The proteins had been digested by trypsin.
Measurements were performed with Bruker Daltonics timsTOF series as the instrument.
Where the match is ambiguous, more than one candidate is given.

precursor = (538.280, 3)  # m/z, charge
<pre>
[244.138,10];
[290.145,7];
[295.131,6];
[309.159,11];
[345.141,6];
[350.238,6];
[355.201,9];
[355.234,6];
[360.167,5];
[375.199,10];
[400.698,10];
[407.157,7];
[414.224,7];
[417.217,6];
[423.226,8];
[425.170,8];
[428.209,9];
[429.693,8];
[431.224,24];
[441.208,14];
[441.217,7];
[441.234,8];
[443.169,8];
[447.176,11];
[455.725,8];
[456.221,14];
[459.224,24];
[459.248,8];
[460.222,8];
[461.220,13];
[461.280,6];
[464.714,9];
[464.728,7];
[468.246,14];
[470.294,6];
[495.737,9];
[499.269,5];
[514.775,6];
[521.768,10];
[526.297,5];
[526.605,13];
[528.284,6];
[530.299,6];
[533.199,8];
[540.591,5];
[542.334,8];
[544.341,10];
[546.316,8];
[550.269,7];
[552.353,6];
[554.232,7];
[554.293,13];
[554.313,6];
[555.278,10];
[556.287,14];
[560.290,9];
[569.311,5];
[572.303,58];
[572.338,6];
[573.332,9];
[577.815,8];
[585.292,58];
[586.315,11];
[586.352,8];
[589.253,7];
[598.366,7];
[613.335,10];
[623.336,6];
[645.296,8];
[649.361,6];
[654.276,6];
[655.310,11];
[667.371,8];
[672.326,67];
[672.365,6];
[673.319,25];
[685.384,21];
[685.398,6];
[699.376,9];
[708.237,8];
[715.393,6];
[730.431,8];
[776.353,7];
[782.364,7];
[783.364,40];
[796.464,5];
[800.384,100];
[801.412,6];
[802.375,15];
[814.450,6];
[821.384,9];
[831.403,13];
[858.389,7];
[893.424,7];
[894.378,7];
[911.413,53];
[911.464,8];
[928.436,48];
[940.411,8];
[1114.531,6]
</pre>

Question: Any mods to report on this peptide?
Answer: Negative.

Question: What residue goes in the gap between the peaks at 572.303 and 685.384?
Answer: Spacing 113.081 -> leucine or isoleucine (L/I), residue mass 113.084.

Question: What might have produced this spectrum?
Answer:
- SQSGVLIQQSSSYTK [secure]

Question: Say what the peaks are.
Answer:
800.384 y7
672.326 y6
585.292 y5
572.303 b6
911.413 y8-17
928.436 y8
783.364 y7-17
459.224 b5
685.384 b7
456.221 y8-17^2
441.208 b5-18
554.293 b6-18
655.310 y6-17
400.698 y7^2
555.278 b6-17
699.376 y13^2
577.815 y10^2
455.725 y8-18^2
667.371 b7-18
425.170 int. SSSY
464.728 y8^2
782.364 y7-18

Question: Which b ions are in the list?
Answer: b5, b6 and b7.

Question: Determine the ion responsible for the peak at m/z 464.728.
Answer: The ion y8^2 accounts for m/z 464.728: the last 8 residues (QQSSSYTK), charge 2+.

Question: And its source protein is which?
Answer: Mucin-5AC (MUC5AC, P98088, Homo sapiens), residues 164 to 178.

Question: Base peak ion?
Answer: At m/z 800.384: y7, corresponding to the last 7 residues (QSSSYTK), charge 1+.